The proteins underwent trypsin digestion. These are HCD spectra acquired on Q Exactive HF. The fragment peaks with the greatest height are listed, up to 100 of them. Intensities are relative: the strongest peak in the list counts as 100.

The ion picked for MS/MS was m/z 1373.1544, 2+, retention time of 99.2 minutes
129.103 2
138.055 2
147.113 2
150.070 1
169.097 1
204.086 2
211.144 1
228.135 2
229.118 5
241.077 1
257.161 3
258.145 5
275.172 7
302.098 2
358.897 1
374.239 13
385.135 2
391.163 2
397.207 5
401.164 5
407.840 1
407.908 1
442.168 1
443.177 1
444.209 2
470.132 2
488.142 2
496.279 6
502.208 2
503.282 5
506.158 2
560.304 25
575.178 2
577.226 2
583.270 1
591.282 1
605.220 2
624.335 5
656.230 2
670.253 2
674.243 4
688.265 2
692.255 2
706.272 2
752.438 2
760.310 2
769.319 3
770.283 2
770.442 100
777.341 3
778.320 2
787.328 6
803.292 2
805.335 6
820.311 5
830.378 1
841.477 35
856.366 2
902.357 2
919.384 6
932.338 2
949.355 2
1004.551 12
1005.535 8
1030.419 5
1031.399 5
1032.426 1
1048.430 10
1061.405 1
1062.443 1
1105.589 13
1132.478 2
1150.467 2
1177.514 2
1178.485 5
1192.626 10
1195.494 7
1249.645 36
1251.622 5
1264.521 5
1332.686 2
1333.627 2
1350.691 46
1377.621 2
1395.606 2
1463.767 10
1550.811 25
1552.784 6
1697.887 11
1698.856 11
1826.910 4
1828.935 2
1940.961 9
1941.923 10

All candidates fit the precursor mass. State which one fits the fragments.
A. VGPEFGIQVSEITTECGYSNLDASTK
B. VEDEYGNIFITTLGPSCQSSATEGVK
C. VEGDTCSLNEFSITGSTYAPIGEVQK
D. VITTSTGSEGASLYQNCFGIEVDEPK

C; VEGDTCSLNEFSITGSTYAPIGEVQK.

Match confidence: 99%
Marked peaks: y1+ at 147.113; y2+ at 275.172; y3+ at 374.239; y4+ at 503.282; y5+ at 560.304; y7+ at 770.442; y8+ at 841.477; y9+ at 1004.551; y10+ at 1105.589; y11+ at 1192.626; y12+ at 1249.645; y13+ at 1350.691; y14+ at 1463.767; y15+ at 1550.811; y16+ at 1697.887; y17+ at 1826.910; y18+ at 1940.961; b2+ at 229.118; b4+ at 401.164; b5+ at 502.208; b6+ at 605.220; b7+ at 692.255; b8+ at 805.335; b9+ at 919.384; b10+ at 1048.430; b11+ at 1195.494; b13+ at 1395.606; y1-H2O+ at 129.103; y2-H2O+ at 257.161; y7-H2O+ at 752.438; y13-H2O+ at 1332.686; b7-H2O+ at 674.243; b8-H2O+ at 787.328; b9-NH3+ at 902.357; b10-H2O+ at 1030.419; b10-NH3+ at 1031.399; b12-H2O+ at 1264.521; a3+ at 258.145; a6+ at 577.226; a8+ at 777.341; internal AP at 169.097; internal PI at 211.144; internal LN at 228.135; internal EGD at 302.098; internal NEF at 391.163; internal PIGE at 397.207; internal SLNE at 444.209; internal PIGEV at 496.279; internal PIGEVQ at 624.335